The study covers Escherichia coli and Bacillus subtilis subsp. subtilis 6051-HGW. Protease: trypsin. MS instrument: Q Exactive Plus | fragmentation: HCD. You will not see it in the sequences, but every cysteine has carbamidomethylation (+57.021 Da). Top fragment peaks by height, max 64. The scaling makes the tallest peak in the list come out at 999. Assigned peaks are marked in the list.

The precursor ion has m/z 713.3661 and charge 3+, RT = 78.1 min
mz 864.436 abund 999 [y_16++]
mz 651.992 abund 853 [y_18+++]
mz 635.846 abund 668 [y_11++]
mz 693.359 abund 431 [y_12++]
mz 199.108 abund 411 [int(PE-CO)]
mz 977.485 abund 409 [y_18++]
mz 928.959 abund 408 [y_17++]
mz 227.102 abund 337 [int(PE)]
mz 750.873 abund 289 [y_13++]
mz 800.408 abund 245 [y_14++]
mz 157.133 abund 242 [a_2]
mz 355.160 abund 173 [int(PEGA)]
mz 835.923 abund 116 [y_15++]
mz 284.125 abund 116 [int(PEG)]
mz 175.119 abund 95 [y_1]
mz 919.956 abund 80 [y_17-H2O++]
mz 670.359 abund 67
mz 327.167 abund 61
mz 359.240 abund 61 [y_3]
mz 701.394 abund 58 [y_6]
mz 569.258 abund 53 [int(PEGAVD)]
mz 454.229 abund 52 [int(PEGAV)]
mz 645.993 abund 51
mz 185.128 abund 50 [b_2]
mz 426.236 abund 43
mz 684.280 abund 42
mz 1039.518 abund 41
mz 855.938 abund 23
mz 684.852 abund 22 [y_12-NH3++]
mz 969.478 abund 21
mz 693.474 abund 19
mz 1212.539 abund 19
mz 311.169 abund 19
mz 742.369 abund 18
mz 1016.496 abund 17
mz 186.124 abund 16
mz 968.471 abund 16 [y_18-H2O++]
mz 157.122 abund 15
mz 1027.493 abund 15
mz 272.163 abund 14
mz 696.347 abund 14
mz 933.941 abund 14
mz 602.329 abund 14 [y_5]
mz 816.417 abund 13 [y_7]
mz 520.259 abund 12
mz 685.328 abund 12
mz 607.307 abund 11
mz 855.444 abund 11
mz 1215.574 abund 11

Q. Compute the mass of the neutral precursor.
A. 2137.076 Da, calculated as (m/z − 1.00728) × 3.

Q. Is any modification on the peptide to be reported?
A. Yes, specifically deamidation on N9.

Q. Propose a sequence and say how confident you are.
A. AIPEGAVDN[Deamidated]GQLRDVNEAIR
Posterior probability: 0.99
Other contenders: -